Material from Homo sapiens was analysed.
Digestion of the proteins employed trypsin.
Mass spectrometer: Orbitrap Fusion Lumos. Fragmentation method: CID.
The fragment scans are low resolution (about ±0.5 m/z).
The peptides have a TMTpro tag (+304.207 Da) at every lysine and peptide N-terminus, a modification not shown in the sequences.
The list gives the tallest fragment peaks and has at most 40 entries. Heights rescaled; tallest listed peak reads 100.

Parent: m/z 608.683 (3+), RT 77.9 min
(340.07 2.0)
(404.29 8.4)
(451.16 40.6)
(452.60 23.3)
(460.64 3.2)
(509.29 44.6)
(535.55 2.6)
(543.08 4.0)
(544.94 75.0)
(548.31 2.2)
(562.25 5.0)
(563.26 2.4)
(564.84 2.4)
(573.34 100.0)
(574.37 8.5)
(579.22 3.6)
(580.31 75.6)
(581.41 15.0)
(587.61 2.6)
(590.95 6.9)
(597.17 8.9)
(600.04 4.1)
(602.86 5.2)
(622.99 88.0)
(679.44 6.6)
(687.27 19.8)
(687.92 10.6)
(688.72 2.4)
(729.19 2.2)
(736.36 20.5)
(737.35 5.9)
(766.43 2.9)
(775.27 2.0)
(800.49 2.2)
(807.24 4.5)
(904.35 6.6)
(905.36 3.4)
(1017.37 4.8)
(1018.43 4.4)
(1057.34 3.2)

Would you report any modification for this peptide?
No, none to report.

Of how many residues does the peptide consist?
11 amino acid residues.

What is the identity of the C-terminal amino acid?
Lysine (K)

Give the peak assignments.
451.16 -> y1; 580.31 -> y2; 679.44 -> y3; 340.07 -> y3++; 736.36 -> y4; 807.24 -> y5; 404.29 -> y5++; 460.64 -> y6++; 548.31 -> b2; 904.35 -> b5; 452.60 -> b5++; 1017.37 -> b6; 509.29 -> b6++; 544.94 -> b7++; 573.34 -> b8++; 622.99 -> b9++; 687.27 -> b10++; 562.25 -> y2-H2O; 737.35 -> y4 isotope; 905.36 -> b5 isotope

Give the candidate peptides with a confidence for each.
DQDQIIAGVEK [99%]